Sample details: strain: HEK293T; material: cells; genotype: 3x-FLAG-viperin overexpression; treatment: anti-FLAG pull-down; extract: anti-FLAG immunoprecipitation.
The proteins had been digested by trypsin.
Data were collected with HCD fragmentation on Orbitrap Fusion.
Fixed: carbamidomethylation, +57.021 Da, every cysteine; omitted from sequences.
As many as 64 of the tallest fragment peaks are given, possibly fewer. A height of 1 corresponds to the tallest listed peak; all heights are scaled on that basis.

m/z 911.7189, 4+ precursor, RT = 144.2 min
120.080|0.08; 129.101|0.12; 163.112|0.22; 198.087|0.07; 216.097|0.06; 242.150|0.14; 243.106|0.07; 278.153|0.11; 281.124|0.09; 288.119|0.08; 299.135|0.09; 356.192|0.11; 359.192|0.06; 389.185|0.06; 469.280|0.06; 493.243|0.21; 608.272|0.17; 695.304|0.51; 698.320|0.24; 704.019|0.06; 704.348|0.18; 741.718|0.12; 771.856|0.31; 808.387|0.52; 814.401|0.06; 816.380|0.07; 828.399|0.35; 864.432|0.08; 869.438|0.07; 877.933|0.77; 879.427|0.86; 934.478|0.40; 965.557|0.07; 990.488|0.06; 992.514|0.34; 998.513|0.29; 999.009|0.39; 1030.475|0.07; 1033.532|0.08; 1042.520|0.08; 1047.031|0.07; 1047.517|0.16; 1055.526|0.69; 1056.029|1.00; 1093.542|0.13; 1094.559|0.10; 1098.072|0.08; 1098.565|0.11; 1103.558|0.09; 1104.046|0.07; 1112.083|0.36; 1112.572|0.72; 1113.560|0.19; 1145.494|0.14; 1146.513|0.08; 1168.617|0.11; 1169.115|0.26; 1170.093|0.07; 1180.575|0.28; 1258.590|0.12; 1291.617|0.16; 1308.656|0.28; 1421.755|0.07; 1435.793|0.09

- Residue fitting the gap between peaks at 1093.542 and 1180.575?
  gap=87.033; residue=serine (S); residue mass=87.032

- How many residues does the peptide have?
  Peptide length = 32 residues.

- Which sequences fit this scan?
  KEDELNSVDDIHFLVLQNLIQSTLALSDSQMK, probability 0.99

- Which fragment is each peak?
    278.153 y2
  493.243 y4
  608.272 y5
  695.304 y6
  808.387 y7
  879.427 y8
  992.514 y9
  1093.542 y10
  1180.575 y11
  1308.656 y12
  1421.755 y13
  816.380 b7
  1030.475 b9
  1145.494 b10
  1258.590 b11
  698.320 b12++
  771.856 b13++
  828.399 b14++
  877.933 b15++
  934.478 b16++
  998.513 b17++
  1055.526 b18++
  704.019 b18+++
  1112.083 b19++
  741.718 b19+++
  1168.617 b20++
  129.101 y1-H2O
  389.185 y3-NH3
  1291.617 y12-NH3
  1047.031 b18-NH3++
  1103.558 b19-NH3++
  198.087 internal QS-H2O
  216.097 internal QS
  242.150 internal LQ
  356.192 internal LQN
  469.280 internal LQNL
  120.080 F immonium
  999.009 b17++ isotope
  1056.029 b18++ isotope
  1169.115 b20++ isotope

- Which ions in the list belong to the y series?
  y2, y4, y5, y6, y7, y8, y9, y10, y11, y12 and y13.

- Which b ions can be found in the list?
  b7, b9, b10, b11, b12, b13, b14, b15, b16, b17, b18, b19 and b20.